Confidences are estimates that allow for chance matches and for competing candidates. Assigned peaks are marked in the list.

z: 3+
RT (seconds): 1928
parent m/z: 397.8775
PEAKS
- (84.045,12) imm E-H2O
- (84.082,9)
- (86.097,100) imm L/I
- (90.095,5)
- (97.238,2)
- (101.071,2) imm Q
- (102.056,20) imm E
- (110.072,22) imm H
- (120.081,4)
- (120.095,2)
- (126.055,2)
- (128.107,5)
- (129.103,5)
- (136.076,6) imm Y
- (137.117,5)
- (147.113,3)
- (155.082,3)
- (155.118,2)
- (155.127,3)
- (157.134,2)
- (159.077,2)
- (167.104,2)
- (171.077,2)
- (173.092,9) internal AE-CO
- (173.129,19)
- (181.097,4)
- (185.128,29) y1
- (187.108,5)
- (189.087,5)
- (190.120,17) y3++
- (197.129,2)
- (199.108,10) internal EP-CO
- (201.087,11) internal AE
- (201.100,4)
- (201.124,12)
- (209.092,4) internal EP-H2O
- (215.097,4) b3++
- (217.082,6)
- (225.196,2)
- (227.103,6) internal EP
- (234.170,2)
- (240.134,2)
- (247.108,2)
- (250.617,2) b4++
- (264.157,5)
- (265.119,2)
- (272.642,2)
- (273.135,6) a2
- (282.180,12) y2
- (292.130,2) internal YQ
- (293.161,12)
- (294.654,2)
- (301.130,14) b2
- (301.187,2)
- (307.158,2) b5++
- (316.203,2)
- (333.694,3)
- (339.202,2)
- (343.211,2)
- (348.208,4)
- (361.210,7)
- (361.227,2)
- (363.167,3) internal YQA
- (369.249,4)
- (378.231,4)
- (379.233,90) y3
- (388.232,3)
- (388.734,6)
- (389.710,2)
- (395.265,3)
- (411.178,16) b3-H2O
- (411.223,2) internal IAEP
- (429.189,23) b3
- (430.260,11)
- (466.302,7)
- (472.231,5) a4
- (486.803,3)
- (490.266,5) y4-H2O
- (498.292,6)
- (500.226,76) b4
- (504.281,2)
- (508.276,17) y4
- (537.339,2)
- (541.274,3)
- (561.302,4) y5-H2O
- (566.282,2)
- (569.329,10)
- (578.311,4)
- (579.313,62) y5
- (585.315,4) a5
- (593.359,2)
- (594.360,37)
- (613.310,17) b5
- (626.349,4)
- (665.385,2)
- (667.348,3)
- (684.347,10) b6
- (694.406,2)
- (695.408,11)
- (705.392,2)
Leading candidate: HYQAIAEPPR[+10.0083]
Assignment confidence: 99%
Molecular formula: C47[13C]6H80N12[15N]4O15 | Error: +2.9 ppm | Bond coverage: 8 of 9 | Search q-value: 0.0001 | Measured neutral mass: 1190.611 Da | Order not shown by the fragments: H1-Y2

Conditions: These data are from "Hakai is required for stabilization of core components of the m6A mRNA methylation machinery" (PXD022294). Taxon: Drosophila melanogaster. Conditions of this sample: strain: S2R+; material: cells; silac mix: Hakai knockdown (heavy) vs lacZ control knockdown (light), forward. Enzyme: trypsin. Peptides were fragmented with HCD and the spectra were recorded on Q Exactive Plus.